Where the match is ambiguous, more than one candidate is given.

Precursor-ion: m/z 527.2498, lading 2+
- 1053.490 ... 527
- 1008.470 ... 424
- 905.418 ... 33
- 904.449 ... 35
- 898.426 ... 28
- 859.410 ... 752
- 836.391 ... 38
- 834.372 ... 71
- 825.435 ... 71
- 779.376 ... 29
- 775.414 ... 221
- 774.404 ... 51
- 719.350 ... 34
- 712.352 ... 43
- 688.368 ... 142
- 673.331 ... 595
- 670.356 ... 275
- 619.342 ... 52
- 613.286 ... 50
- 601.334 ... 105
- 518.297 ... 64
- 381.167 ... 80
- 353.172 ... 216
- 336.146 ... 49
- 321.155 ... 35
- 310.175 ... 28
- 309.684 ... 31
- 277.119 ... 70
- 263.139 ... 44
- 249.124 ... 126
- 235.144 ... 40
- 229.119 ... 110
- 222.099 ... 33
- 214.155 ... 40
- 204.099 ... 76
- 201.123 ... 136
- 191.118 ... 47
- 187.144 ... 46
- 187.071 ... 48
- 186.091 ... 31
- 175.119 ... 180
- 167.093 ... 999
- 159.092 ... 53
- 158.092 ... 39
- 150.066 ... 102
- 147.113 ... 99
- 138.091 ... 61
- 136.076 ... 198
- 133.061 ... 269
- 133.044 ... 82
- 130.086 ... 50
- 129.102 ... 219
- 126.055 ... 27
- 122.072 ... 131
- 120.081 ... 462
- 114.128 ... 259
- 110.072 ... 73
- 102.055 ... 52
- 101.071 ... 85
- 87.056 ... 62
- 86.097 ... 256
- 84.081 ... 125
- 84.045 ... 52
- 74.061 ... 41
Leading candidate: H[Carbamidomethyl]WATYYR - 0.65; alternatively [Carbamidomethyl]-HWATYYR - 0.20; alternatively anything else - 0.15
Observed mass: 1052.485 Da
Ions assigned (best match): y1 (175.119), y5 (673.331), y6 (859.410), b2 (381.167), y1-NH3 (158.092), y2-NH3 (321.155), a1 (167.093), a2 (353.172), parent (1053.490), imm(T) (74.061), imm(H) (110.072), imm(Y) (136.076), imm(W) (159.092)

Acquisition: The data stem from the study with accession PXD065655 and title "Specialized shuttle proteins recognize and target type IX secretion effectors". Material from Flavobacterium johnsoniae was analysed. Recorded for this sample: strain: CJ1827 (streptomycin-resistant derivative of ATCC 17061); material: cell lysate; medium: Casitone Yeast Extract (CYE); extract: anti-GFP co-immunoprecipitation after DSSO cross-linking. Enzymatic digestion was performed using trypsin. Spectrometer: Q Exactive Plus. The peak lists were processed by MaxQuant, which moves fragments of known charge to their 1+ m/z.